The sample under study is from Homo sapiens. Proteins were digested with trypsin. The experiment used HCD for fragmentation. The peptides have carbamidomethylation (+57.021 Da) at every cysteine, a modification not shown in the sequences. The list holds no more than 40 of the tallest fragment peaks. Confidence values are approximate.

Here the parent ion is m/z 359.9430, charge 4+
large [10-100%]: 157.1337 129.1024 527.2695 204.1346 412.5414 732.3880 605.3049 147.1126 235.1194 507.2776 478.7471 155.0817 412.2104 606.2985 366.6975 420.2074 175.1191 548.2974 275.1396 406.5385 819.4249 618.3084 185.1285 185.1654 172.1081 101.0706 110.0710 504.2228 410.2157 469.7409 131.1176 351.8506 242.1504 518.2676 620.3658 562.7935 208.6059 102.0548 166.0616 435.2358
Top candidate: ALQAPHSPSKTDGK
Confidence: 99%
Precursor mass error: +0.7 ppm | Matched intensity: 63% | Bond coverage: 10 of 13 | Source protein: Pre-B-cell leukemia transcription factor-interacting protein 1 (PBXIP1, Q96AQ6) | Residues: 37-50
Marked peaks: 147.1126 y1; 204.1346 y2; 420.2074 y4; 548.2974 y5; 732.3880 y7; 366.6975 y7(2+); 819.4249 y8; 410.2157 y8(2+); 478.7471 y9(2+); 527.2695 y10(2+); 351.8506 y10(3+); 562.7935 y11(2+); 185.1285 b2; 129.1024 y1-H2O; 618.3084 y6-NH3; 469.7409 y9-H2O(2+); 518.2676 y10-H2O(2+); 157.1337 a2; 235.1194 internal PH; 242.1504 internal LQ; 101.0706 Imm-Q; 110.0710 Imm-H